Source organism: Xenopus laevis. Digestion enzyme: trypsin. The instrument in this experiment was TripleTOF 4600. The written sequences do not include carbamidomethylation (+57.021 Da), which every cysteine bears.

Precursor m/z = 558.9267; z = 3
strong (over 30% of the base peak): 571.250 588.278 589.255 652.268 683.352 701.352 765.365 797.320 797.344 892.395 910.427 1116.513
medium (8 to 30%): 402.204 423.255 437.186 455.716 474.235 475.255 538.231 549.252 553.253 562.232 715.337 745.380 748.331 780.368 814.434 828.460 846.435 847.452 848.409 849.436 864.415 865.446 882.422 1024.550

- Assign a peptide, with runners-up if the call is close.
  FYHTM(+15.99)TLLNTM(+15.99)DR [near certain]

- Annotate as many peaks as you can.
  y6 = 765.365, b6 = 797.344, b7 = 910.427, y5-CH4SO = 588.278, b4 = 549.252, y4-CH4SO = 474.235, a7 = 882.422, y4 = 538.231, y3 = 437.186, parent-NH3+++ = 553.253, b7++ = 455.716, y6-NH3 = 748.331